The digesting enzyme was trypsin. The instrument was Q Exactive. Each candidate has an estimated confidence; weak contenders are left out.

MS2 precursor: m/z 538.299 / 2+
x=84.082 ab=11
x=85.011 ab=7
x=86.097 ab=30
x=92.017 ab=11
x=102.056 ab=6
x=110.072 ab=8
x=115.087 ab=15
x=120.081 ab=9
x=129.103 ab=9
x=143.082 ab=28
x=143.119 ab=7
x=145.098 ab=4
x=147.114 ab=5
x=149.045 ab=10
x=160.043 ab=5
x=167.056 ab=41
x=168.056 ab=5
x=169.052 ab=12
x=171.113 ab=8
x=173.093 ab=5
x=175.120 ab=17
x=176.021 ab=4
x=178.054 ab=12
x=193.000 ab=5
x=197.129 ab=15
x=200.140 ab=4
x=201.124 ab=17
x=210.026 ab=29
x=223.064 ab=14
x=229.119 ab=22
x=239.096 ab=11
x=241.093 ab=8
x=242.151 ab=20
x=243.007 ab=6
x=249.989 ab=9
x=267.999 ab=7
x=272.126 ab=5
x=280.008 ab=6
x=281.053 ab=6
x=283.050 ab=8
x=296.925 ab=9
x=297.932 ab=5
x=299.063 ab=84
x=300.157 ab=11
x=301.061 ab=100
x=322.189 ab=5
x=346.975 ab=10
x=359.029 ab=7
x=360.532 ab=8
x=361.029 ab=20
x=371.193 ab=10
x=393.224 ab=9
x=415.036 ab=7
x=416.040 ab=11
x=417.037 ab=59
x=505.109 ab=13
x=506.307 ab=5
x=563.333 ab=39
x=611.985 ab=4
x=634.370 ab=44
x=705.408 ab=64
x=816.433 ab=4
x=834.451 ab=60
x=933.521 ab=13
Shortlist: {"AAVEAAGLAFR": "99%"}
Modified residues: none
Formula: C48H78N14O14
Matched intensity: 37%
Bond coverage: 9 of 10
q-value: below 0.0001
Precursor neutral mass: 1074.583 Da
Order not shown by the fragments: none
Fragment annotation:
| m/z | ion |
|---|---|
| 86.097 | imm. L/I |
| 102.056 | imm. E |
| 115.087 | a(2) |
| 120.081 | imm. F |
| 143.082 | b(2) |
| 175.120 | y(1) |
| 242.151 | b(3) |
| 272.126 | int. EAA |
| 300.157 | int. AVE |
| 322.189 | y(2) |
| 371.193 | b(4) |
| 393.224 | y(3) |
| 506.307 | y(4) |
| 563.333 | y(5) |
| 634.370 | y(6) |
| 705.408 | y(7) |
| 816.433 | y(8)-H2O |
| 834.451 | y(8) |
| 933.521 | y(9) |